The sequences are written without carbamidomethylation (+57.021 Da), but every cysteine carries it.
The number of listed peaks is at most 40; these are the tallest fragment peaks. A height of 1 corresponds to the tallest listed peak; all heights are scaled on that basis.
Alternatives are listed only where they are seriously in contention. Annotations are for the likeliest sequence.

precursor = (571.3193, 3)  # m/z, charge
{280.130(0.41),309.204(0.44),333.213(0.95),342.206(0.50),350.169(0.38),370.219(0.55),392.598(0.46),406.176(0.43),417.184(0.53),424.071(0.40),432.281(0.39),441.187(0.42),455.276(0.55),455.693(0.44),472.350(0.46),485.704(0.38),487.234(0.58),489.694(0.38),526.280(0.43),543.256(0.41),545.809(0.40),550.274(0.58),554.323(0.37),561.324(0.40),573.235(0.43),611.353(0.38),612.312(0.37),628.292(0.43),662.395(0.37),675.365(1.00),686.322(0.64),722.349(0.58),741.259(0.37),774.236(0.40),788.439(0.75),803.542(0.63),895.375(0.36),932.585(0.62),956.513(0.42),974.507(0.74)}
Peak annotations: y6 (675.37) | y3 (333.21) | y7 (788.44) | y9 (974.51) | b5 (526.28) | y9-H2O (956.51) | y4 (432.28)
ID: SVELPVLEGLENVVSK
How sure: 90%
Modified residues: none | Explained intensity: 24% | Bonds covered: 6 of 15 | Order not shown by the fragments: S1-P5, V6-L7, E8-G9, E11-N12, V14-K16

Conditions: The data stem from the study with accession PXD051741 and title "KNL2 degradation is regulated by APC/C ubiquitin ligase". Derived from Arabidopsis thaliana. Sample conditions: extract: IgG bead affinity purification, in-gel tryptic digest. Protein digestion was performed with trypsin. Data acquired on maXis.